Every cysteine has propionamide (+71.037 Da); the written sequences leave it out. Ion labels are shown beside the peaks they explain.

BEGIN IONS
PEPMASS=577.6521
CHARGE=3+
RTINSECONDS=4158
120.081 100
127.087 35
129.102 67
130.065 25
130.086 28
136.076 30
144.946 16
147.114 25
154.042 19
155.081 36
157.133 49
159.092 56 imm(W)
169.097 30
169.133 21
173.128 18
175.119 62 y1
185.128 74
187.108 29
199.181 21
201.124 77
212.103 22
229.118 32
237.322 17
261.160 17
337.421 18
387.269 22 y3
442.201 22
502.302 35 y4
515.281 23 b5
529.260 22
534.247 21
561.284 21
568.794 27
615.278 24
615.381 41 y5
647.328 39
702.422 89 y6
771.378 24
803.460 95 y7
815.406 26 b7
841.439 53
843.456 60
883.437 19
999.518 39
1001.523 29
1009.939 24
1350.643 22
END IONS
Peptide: SKEVAWNLTSIDLVR, confident, 99%
Chemical formula: C77H127N21O24; Precursor error: -1.0 ppm; Observed mass: 1729.934 Da

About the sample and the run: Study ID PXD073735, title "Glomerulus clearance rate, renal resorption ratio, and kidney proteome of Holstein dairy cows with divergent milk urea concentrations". Sample species: Bos taurus. Sample details: strain: German Holstein; material: kidney cortex and medulla; medium: total mixed ration, 15% crude protein. The proteins had been digested by trypsin. Run on Q Exactive HF.